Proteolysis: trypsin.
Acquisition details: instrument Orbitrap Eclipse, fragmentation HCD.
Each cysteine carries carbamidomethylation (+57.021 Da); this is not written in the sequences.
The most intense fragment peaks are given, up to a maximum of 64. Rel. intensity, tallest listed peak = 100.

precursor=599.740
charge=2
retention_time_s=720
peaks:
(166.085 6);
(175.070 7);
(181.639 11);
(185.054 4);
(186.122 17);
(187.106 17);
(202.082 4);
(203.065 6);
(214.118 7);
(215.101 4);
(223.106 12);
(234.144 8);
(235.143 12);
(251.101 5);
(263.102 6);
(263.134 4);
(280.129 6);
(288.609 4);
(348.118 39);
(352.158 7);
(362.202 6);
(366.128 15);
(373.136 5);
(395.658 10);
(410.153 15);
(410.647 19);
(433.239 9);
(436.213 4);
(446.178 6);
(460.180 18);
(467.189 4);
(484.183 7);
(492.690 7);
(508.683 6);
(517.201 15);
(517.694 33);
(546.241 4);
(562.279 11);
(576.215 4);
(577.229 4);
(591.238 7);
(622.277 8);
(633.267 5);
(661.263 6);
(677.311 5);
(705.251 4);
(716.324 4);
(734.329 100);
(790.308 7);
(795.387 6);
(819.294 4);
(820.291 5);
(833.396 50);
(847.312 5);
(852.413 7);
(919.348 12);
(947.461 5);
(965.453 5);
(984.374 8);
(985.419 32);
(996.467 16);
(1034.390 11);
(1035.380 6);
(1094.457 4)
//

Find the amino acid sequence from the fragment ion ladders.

The uncharged mass of the precursor at m/z 599.740 (2+) is 1197.465 Da.

y ions read from the C-terminal end; the starting point is water plus a proton (19.018):
y1 166.085: +147.067 = F
y2 280.129: +114.044 = N
y 847.312: +567.183 = a gap of unknown composition
y 984.374: +137.062 = H
MH+ minus the last y ion: 214.10 = a gap that could be D + V

Start at 1.007 (a proton) and follow the b series from the N-terminus:
b2 215.101: +214.094 = a gap that could be D + V
b3 352.158: +137.057 = H
b4 467.189: +115.031 = D
b6 661.263: +194.074 = a gap that could be G + H
b7 790.308: +129.045 = E
b8 919.348: +129.040 = E
Last b ion to whole peptide (MH+, less water): 261.11 = a gap that could be F + N

Combined: [214.094 Da]HD[194.074 Da]EENF. These steps give only the mass of each gap.

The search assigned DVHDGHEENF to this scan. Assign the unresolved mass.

214.094: DV, 214.095 by calculation
194.074: GH, 194.080 by calculation
The whole peptide comes to 1197.469 Da, against 1197.465 measured.

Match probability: 99%
Fragment annotation:
b8++: 460.180
a2: 187.106
b9++: 517.201
b8: 919.348
b7++: 395.658
y8: 984.374
y8++: 492.690
y8-NH3++: 484.183
b7: 790.308
b3: 352.158
b6: 661.263
y1: 166.085
y2-NH3: 263.102
y2: 280.129
b9-NH3++: 508.683
a6: 633.267
EEN internal: 373.136
y7: 847.312
b2: 215.101
b4: 467.189